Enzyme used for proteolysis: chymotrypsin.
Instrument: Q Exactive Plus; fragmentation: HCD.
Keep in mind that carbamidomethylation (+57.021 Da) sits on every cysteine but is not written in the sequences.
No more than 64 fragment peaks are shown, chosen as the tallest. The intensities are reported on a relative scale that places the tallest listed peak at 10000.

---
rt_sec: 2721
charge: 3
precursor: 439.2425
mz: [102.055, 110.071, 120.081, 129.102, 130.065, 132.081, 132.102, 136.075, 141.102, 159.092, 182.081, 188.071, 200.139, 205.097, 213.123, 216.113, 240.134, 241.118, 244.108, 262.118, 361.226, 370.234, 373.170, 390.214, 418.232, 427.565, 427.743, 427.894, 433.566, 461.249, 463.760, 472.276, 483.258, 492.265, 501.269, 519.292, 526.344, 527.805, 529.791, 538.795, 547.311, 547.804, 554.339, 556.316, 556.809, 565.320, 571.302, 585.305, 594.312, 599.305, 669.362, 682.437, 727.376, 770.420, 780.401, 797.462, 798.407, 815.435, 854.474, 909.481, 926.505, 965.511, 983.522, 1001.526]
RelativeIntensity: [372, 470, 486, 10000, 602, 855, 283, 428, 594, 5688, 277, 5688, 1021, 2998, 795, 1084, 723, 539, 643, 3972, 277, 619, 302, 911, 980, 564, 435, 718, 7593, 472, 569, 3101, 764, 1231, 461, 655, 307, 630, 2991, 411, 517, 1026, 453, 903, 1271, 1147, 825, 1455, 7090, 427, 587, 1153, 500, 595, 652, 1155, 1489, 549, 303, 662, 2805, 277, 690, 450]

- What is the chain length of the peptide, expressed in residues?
  12 residues.

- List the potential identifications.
  KEDGVRGLAKGW (confident, 99%)

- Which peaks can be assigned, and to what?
  205.10 [y(1)+] | 262.12 [y(2)+] | 390.21 [y(3)+] | 461.25 [y(4)+] | 472.28 [y(9)++] | 529.79 [y(10)++] | 594.31 [y(11)++] | 373.17 [b(3)+] | 926.51 [b(9)+] | 463.76 [b(9)++] | 527.81 [b(10)++] | 556.32 [b(11)++] | 244.11 [y(2)-H2O+] | 585.31 [y(11)-H2O++] | 240.13 [b(2)-H2O+] | 241.12 [b(2)-NH3+] | 909.48 [b(9)-NH3+] | 519.29 [b(10)-NH3++] | 547.31 [b(11)-H2O++] | 547.80 [b(11)-NH3++] | 433.57 [prec-NH3+++] | 200.14 [internal AK] | 102.06 [imm(E)] | 159.09 [imm(W)]

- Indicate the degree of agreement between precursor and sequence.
  m/z (calc) = 439.2421; error = +0.9 ppm.

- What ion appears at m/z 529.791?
  m/z 529.791: y(10)++, the last 10 residues (DGVRGLAKGW), charge 2+.

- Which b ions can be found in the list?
  b3, b9, b10 and b11.

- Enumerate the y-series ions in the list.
  y1, y2, y3, y4, y9, y10 and y11.